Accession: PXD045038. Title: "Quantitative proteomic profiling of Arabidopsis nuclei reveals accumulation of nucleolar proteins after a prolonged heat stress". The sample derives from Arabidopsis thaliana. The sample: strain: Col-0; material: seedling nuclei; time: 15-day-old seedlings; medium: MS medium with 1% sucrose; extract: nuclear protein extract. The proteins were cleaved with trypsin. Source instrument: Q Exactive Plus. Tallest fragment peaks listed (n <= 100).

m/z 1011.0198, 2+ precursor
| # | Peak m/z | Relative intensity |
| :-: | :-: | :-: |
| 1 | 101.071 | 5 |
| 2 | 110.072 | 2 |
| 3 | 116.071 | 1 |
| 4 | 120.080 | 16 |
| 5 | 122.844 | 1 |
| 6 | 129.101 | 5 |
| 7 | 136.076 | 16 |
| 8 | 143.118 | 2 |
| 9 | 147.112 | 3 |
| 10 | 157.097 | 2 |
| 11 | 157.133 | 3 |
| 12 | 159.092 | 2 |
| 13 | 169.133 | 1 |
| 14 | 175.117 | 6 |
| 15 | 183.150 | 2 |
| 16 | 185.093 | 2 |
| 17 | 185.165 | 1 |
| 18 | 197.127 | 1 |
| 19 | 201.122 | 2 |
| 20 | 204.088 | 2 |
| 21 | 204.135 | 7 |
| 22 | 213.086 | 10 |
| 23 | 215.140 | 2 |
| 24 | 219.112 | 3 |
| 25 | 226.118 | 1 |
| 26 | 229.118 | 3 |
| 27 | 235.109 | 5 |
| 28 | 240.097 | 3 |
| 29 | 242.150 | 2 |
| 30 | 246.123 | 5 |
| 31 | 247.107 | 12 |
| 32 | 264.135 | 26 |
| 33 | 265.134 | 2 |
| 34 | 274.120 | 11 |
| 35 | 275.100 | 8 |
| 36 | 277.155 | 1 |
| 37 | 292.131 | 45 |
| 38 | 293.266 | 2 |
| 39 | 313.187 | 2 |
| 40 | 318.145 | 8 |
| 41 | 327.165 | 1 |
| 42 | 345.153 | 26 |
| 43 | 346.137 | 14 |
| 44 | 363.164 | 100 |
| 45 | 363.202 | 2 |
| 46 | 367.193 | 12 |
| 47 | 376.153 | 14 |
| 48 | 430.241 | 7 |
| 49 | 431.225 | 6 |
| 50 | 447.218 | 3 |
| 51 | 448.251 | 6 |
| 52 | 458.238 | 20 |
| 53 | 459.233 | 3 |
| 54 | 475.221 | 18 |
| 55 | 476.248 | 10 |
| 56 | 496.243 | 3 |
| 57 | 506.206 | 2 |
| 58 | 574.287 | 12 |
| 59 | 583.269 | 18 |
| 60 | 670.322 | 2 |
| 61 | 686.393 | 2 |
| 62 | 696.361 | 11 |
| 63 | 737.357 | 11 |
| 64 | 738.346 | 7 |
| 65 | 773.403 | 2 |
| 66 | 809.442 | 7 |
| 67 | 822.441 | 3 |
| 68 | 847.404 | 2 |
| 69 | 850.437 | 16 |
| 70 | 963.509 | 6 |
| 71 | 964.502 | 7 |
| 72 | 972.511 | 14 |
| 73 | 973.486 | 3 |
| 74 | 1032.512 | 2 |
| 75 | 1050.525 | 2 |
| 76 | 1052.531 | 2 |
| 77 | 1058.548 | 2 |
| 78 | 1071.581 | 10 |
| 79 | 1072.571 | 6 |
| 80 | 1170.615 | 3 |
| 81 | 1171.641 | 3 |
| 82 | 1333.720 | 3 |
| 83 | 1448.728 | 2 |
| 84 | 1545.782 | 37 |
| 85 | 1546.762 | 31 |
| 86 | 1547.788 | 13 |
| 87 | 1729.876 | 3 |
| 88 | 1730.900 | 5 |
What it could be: {"QYALPDYVVYLISEYGK": "99%"}
Modifications: none | Elemental formula: C97H141N19O28 | Error: +2.8 ppm | Explained intensity: 68% | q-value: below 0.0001 | Order taken from the database: Q1-Y2, Y7-V8
Fragment matches:
* 363.164 = b3
* 292.131 = b2
* 1545.782 = y13
* 264.135 = a2
* 345.153 = b3-H2O
* 458.238 = b4-H2O
* 475.221 = PDYV internal
* 583.269 = y5
* 136.076 = imm(Y)
* 376.153 = PDY internal
* 346.137 = b3-NH3
* 972.511 = y8
* 574.287 = PDYVV internal
* 367.193 = y3
* 737.357 = PDYVVY internal
* 696.361 = y6
* 274.120 = b2-H2O
* 1071.581 = y9
* 476.248 = b4
* 213.086 = PD internal
* 275.100 = b2-NH3
* 809.442 = y7
* 204.135 = y2
* 101.071 = a1
* 129.101 = y1-H2O
* 235.109 = YA internal
* 496.243 = y4
* 1729.876 = y15
* 1333.720 = y11
* 147.112 = y1
* 1032.512 = b9-NH3
* 185.093 = PD-CO internal
* 201.122 = IS internal
* 1448.728 = y12
* 670.322 = b6-H2O
* 773.403 = y13++
* 277.155 = YL internal